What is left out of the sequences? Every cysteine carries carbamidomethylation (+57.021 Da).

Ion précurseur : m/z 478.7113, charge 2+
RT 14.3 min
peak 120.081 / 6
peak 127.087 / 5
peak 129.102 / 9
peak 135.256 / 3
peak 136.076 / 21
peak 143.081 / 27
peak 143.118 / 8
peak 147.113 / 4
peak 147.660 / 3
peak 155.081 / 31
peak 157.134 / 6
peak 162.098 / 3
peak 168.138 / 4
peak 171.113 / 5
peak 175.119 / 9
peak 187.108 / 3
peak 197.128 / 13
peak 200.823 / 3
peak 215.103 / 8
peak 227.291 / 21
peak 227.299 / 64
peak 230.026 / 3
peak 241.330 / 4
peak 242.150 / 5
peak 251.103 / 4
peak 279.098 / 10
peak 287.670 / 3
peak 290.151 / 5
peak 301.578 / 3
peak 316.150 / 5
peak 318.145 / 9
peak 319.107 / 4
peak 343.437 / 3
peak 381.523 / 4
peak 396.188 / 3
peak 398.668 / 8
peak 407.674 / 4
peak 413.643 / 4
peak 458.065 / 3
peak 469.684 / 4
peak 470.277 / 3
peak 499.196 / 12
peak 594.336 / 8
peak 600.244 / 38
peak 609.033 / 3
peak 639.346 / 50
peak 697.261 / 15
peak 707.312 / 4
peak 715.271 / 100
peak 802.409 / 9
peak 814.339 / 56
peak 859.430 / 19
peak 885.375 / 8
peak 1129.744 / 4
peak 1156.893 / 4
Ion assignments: no ion series assigned
Putative peptide: not identified

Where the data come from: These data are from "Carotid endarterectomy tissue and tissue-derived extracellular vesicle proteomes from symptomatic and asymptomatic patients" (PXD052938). Sampled organism(s): Homo sapiens. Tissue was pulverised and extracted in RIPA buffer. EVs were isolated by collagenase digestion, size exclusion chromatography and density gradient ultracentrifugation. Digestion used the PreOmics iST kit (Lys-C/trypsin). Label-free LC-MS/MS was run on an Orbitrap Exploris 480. The enzyme used for digestion was trypsin. Acquired on Orbitrap Exploris 480 with HCD.